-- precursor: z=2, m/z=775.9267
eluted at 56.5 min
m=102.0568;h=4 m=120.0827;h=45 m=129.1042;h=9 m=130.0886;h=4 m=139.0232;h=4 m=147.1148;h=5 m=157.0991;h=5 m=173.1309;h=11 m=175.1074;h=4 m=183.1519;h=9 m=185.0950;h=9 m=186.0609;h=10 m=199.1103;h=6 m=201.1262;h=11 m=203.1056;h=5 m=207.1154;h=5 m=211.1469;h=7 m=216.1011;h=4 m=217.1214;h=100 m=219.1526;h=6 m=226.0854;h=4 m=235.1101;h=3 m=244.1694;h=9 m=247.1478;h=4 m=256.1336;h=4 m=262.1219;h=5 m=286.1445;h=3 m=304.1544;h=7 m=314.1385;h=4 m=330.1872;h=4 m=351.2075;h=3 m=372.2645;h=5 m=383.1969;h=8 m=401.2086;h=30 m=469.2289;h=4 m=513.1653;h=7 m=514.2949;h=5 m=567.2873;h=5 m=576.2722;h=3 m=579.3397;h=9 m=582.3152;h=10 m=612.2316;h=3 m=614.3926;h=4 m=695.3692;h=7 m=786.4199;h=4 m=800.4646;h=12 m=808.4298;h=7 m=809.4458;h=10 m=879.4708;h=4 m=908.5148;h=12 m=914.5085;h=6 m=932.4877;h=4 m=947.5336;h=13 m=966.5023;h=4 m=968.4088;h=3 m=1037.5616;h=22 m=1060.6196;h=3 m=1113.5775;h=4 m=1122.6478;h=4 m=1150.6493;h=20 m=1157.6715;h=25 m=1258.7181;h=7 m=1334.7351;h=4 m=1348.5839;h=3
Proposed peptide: IMSHLLNVELPSPT, 99%
Theoretical neutral mass: 1549.8174 Da | Precursor mass error: +13.8 ppm | Explained intensity: 47% | Precursor neutral mass: 1549.839 Da | Peptide ends: one end was not made by the enzyme
Interpreted peaks:
y(2) +PT: 217.1214
y(3) +S: 304.1544
y(4) +P: 401.2086
y(5) +L: 514.2949
b(4): 469.2289
b(5) +L: 582.3152
b(7) +LN: 809.4458
b(8) +V: 908.5148
b(9) +E: 1037.5616
b(10) +L: 1150.6493
b(12) +PS: 1334.7351
y(1)-H2O: 102.0568
y(2)-H2O: 199.1103
y(3)-H2O: 286.1445
y(4)-H2O: 383.1969
a(10): 1122.6478
internal PS-CO: 157.0991
internal LP-CO: 183.1519
internal PS: 185.0950
internal LP: 211.1469

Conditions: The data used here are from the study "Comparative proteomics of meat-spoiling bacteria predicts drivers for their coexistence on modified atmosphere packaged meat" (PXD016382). Conditions of this sample: material: bacterial cells; medium: meat simulation medium; time: exponential growth phase. Protease used: trypsin. Instrument: Q Exactive HF-X; fragmentation: HCD.